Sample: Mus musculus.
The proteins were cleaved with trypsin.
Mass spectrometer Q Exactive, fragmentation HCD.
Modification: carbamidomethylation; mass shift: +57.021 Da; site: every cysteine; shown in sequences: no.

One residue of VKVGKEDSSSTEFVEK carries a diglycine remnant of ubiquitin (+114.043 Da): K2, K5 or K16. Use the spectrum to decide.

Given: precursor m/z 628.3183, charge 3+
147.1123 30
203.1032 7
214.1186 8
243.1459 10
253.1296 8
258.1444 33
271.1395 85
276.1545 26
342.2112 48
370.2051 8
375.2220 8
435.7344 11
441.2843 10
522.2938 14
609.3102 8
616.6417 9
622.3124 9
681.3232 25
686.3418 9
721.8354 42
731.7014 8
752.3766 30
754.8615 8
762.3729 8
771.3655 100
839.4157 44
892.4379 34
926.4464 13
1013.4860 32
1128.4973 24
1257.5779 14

Judged by b2 at 342.2112, y13++ at 721.8354 and y14++ at 771.3655, the fit is to K2 and not to K5. ion(s): b2 at 342.2112, y14++ at 771.3655 and y7 at 839.4157 | fits: K2 | does not fit: K16. The modification lies on K2, hence VK(gg)VGKEDSSSTEFVEK.

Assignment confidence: firm, 99%
Marked peaks:
771.3655: y14++
342.2112: b2
839.4157: y7
721.8354: y13++
892.4379: y15++
258.1444: y2-H2O
1013.4860: y9
752.3766: y6
147.1123: y1
276.1545: y2
681.3232: b12++
1128.4973: y10
522.2938: y4
926.4464: y8
435.7344: b7++
441.2843: b3
622.3124: p-H2O+++
375.2220: y3
762.3729: y14-H2O++
754.8615: b13++